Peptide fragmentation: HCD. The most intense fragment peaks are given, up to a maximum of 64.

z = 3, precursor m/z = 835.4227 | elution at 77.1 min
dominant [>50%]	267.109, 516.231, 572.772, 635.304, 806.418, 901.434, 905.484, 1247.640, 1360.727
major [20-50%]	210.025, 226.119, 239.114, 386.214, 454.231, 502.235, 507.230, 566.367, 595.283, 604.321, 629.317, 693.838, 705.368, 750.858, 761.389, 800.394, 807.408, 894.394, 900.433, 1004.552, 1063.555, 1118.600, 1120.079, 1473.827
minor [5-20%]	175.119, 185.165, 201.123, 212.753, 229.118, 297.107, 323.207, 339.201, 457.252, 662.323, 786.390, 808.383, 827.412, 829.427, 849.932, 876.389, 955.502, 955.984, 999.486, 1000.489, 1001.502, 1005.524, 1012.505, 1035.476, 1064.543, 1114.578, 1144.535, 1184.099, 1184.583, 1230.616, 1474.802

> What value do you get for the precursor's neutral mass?
2503.246 Da, obtained as 3 × (m/z − 1.00728).

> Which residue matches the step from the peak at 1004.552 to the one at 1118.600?
Spacing 114.048 -> asparagine (N), residue mass 114.043.

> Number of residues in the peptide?
The peptide is 22 residues long.

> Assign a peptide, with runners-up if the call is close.
- HETLNPDSHLIENVVTTFAPNR: confident, 99%

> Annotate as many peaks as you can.
y(1) 175.119, int. VT 201.123, a(2) 239.114, b(2) 267.109, y(3) 386.214, y(4) 457.252, b(9)-H2O 2+ 507.230, b(9) 2+ 516.231, b(10) 2+ 572.772, b(5) 595.283, y(5) 604.321, b(11) 2+ 629.317, b(12) 2+ 693.838, y(6) 705.368, b(13) 2+ 750.858, b(14) 2+ 800.394, y(7) 806.418, parent-H2O 3+ 829.427, b(15) 2+ 849.932, b(8)-H2O 876.389, b(8) 894.394, y(8) 905.484, y(17) 2+ 955.502, y(9) 1004.552, y(18) 2+ 1012.505, y(10) 1118.600, b(10) 1144.535, y(21) 2+ 1184.099, y(11)-NH3 1230.616, y(11) 1247.640, y(12) 1360.727